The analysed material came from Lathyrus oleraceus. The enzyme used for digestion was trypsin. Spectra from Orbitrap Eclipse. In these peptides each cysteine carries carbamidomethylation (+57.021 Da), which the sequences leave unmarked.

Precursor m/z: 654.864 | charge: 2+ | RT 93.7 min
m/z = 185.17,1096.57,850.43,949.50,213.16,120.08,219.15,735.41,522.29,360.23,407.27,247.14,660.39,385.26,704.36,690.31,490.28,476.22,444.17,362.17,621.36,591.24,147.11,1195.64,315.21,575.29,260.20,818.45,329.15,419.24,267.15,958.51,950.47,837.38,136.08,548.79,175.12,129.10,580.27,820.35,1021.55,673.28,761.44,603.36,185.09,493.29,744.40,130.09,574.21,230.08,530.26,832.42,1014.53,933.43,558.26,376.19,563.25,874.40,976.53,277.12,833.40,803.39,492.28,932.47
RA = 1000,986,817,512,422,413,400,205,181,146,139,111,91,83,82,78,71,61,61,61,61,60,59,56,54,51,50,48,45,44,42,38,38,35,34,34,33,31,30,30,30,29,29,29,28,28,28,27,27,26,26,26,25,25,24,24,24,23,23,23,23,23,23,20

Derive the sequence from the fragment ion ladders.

Taking the precursor at m/z 654.864 with its charge of 2+, we get a neutral mass of 1307.713 Da.

For the y series, read from the C-terminus and start from water plus a proton (19.018):
y1 147.11: +128.09 = K
y2 260.20: +113.09 = L/I
y3 407.27: +147.07 = F
y4 522.29: +115.02 = D
y5 621.36: +99.07 = V
y6 735.41: +114.05 = N
y7 850.43: +115.02 = D
y8 949.50: +99.07 = V
y9 1096.57: +147.07 = F
y10 1195.64: +99.07 = V
MH+ - last y ion: 113.08 = L/I

Reading from the N-terminal end, the b series starts at a proton (1.007):
b2 213.16: +212.15 = possibly L/I + V
b3 360.23: +147.07 = F

Peptide match LVFVDNVDFLK; calc. mass 1307.713 Da. The ladders do not distinguish L from I.

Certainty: 0.99
Ion assignments: {"y_1 +K": 147.11, "y_2 +L": 260.20, "y_3 +F": 407.27, "y_4 +D": 522.29, "y_5 +V": 621.36, "y_6 +N": 735.41, "y_7 +D": 850.43, "y_8 +V": 949.50, "y_9 +F": 1096.57, "y_9++": 548.79, "y_10 +V": 1195.64, "b_2 +LV": 213.16, "b_3 +F": 360.23, "y_1-H2O": 129.10, "y_1-NH3": 130.09, "y_7-H2O": 832.42, "y_7-NH3": 833.40, "y_8-NH3": 932.47, "a_2": 185.17, "internal-VF-CO": 219.15, "internal-DN": 230.08, "internal-VF": 247.14, "internal-VDN": 329.15, "internal-FVD": 362.17, "internal-DFL": 376.19, "internal-DNVD": 444.17, "internal-FVDN": 476.22, "imm(F)": 120.08}